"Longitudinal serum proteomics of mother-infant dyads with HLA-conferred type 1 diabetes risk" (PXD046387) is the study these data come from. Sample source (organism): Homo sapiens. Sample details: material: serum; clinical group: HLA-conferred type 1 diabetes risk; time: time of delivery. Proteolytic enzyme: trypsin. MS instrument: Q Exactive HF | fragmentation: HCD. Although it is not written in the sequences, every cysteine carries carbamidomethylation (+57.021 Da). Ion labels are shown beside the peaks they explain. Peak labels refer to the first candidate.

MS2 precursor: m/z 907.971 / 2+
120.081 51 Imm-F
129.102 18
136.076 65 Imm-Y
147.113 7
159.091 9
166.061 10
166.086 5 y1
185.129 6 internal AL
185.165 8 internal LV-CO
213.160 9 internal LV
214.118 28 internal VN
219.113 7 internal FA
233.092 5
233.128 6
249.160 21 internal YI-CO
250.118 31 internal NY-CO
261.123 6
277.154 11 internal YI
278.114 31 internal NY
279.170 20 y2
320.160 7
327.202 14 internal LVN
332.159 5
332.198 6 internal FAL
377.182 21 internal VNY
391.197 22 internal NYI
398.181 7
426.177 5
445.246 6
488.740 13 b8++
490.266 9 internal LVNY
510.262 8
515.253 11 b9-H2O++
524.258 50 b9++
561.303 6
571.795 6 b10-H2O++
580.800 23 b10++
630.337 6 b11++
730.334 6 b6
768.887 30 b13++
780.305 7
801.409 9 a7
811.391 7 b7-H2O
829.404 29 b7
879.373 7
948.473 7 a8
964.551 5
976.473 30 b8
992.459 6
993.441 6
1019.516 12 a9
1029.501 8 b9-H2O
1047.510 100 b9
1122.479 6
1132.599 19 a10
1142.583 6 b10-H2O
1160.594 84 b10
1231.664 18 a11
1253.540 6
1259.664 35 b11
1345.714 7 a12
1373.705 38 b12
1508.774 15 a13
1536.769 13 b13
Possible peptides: {"ELDRDTVFALVNYIF": "firm"}
PTMs: none; Species: Homo sapiens; Measured neutral mass: 1813.927 Da; Specificity: one end was not made by the enzyme; Order not fixed by the main ion series: E1-T6